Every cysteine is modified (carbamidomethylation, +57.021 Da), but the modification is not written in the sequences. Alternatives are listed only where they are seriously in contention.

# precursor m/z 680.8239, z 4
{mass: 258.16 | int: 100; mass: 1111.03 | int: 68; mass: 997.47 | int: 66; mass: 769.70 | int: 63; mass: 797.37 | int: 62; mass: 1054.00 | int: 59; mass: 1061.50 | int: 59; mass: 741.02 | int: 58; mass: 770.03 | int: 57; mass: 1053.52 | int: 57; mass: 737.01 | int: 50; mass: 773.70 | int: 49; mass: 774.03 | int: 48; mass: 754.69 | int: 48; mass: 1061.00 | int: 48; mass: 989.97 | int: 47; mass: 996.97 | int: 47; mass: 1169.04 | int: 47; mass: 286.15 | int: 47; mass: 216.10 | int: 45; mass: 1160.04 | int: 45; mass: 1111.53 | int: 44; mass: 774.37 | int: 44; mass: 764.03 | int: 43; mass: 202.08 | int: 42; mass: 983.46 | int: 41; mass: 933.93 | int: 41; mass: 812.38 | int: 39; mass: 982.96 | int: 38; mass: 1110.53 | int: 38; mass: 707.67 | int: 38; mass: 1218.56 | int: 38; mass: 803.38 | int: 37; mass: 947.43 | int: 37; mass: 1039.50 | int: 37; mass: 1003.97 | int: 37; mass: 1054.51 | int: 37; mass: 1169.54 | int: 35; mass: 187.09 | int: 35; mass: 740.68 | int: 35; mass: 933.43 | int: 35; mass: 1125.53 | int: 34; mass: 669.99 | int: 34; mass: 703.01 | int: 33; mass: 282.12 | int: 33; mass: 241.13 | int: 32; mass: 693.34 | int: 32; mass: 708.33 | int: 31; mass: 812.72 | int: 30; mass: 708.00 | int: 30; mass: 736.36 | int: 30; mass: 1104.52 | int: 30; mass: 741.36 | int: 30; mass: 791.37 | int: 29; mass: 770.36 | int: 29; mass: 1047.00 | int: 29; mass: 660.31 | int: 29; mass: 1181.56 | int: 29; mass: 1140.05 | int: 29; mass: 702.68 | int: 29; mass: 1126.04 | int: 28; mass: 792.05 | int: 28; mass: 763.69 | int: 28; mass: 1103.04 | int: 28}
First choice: VVNVSS[Phospho]IMSVRALKSCS[Phospho]PELQQK 45%; or VVNVS[Phospho]SIMSVRALKSCS[Phospho]PELQQK 25%; or VVNVSS[Phospho]IMSVRALKS[Phospho]CSPELQQK 5%; or another sequence or form 25%
Peak annotations under the best match: 997.47 (b9) | 1054.00 (b19-98^2+) | 989.97 (b17^2+) | 1111.53 (y18^2+) | 1110.53 (b20-98^2+) | 669.99 (b13-98^2+) | 741.36 (y18^3+) | 770.36 (y19^3+) | 660.31 (b17^3+ or b18-98^3+)

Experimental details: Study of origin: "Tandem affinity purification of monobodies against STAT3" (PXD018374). Material from Homo sapiens was analysed. Recorded on Q Exactive. Fragments were measured at unit resolution, so match them within 0.5 m/z.